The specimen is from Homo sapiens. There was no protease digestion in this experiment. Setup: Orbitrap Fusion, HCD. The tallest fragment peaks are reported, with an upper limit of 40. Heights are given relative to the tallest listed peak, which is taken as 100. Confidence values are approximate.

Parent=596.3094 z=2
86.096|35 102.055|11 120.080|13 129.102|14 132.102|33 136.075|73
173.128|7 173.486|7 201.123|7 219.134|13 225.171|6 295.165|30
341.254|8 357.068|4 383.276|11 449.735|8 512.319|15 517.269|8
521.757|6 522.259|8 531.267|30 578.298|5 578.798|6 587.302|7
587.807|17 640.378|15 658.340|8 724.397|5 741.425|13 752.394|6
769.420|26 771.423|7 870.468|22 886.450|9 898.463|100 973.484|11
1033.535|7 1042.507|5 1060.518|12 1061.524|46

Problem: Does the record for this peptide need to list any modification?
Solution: The answer is no.

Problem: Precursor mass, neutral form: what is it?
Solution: A neutral mass of 1190.604 Da follows from (m/z − 1.00728) × 2.

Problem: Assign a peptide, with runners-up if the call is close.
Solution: KLVSDDLDSSL (confident)

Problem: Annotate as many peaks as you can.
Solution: 86.096 imm. L/I; 132.102 y1; 201.123 y2-H2O; 219.134 y2; 341.254 b3; 521.757 b10-H2O(2+); 587.302 precursor-H2O(2+); 658.340 b6; 771.423 b7; 886.450 b8; 973.484 b9; 1042.507 b10-H2O; 1060.518 b10

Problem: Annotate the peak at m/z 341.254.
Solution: Peak at m/z 341.254, assigned b3: the first 3 residues (KLV), charge 1+.

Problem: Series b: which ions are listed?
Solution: b3, b6, b7, b8, b9 and b10.

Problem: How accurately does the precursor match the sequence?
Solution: From the calculated m/z, 596.3088, an error of +1.0 ppm follows.